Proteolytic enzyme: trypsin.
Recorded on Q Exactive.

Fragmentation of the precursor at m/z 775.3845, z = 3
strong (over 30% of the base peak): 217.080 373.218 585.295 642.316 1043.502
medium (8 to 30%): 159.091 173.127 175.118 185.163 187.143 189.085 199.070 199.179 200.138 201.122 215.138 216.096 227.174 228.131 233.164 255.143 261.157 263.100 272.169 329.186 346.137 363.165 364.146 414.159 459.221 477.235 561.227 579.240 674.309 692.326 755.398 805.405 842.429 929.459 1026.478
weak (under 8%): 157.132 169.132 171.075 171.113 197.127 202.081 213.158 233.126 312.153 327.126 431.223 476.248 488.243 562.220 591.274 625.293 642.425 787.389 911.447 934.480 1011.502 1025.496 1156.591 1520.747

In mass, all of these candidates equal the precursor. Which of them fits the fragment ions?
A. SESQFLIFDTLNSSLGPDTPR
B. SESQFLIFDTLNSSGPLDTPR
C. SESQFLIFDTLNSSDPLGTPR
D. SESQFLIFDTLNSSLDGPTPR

Answer A: SESQFLIFDTLNSSLGPDTPR.

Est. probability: 99%
What each peak is: 175.118: y1 +R, 272.169: y2 +P, 373.218: y3 +T, 488.243: y4 +D, 585.295: y5 +P, 642.316: y6 +G, 755.398: y7 +L, 842.429: y8 +S, 929.459: y9 +S, 1043.502: y10 +N, 1156.591: y11 +L, 217.080: b2 +SE, 579.240: b5 +SQF, 692.326: b6 +L, 805.405: b7 +I, 255.143: y2-NH3, 625.293: y6-NH3, 911.447: y9-H2O, 1025.496: y10-H2O, 1026.478: y10-NH3, 199.070: b2-H2O, 414.159: b4-H2O, 561.227: b5-H2O, 674.309: b6-H2O, 787.389: b7-H2O, 189.085: a2, 171.113: LG internal, 173.127: SL-CO internal, 187.143: TL-CO internal, 197.127: TL-H2O internal, 199.179: LI-CO internal, 200.138: LN-CO internal, 201.122: SL internal, 202.081: NS internal, 215.138: TL internal, 216.096: SQ internal, 227.174: LI internal, 228.131: LN internal, 233.164: FL-CO internal, 261.157: FL internal, 263.100: FD internal, 346.137: FDT-H2O internal, 363.165: SQF internal, 364.146: FDT internal, 476.248: SQFL internal, 477.235: IFDT internal